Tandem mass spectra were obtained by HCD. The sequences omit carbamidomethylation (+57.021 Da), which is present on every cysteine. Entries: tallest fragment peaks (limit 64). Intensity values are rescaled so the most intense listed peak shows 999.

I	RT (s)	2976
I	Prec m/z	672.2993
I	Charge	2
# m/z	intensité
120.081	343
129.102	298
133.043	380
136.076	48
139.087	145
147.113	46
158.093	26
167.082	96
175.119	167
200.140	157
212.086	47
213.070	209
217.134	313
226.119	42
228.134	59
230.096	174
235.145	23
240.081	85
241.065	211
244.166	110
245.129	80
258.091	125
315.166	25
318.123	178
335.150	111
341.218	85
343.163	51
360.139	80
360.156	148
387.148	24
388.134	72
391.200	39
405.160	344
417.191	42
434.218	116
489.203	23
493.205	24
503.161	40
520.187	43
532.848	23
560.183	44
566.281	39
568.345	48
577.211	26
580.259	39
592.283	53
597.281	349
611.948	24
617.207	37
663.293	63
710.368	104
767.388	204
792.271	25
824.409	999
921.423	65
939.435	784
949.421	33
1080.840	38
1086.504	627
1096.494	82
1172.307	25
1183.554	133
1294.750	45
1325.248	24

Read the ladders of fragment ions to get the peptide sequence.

The precursor ion at m/z 672.2993 carries charge 2+, so its neutral mass is 1342.584 Da.

y ladder from the C-terminus, baseline water + proton = 19.018:
y1 175.119: +156.101 = R
y2 335.150: +160.031 = C(+57.02)
y3 434.218: +99.068 = V
y4 597.281: +163.063 = Y
y5 710.368: +113.087 = L/I
y6 767.388: +57.020 = G
y7 824.409: +57.021 = G
y8 939.435: +115.026 = D
y9 1086.504: +147.069 = F
y10 1183.554: +97.050 = P
From the last y ion up to MH+: 160.04 = C(+57.02)

From a start of one proton (1.007), the b ions read from the N-terminal end:
b2 258.091: +257.084 = possibly C(+57.02) + P, or E + Q (order not shown)
b3 405.160: +147.069 = F
b4 520.187: +115.027 = D
b5 577.211: +57.024 = G

Answer: the peptide is CPFDGGIYVCR, with calculated mass 1342.580 Da. The steps do not tell L from I, so the letters chosen there are not shown by the ladders.

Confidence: very high
Fragment annotation: Imm-F 120.081; a1 133.043; Imm-Y 136.076; y1-NH3 158.093; y1 175.119; internal-PF-CO 217.134; internal-GGI 228.134; a2 230.096; b2-H2O 240.081; internal-PF 245.129; b2 258.091; y2-NH3 318.123; y2 335.150; internal-DGGI 343.163; internal-PFD 360.156; b3-H2O 387.148; internal-GGIY 391.200; b3 405.160; y3-NH3 417.191; y3 434.218; b4 520.187; b5 577.211; y4-NH3 580.259; y10²⁺ 592.283; y4 597.281; precursor-H2O²⁺ 663.293; y5 710.368; y6 767.388; y7 824.409; y8-H2O 921.423; y8 939.435; y9 1086.504; y10 1183.554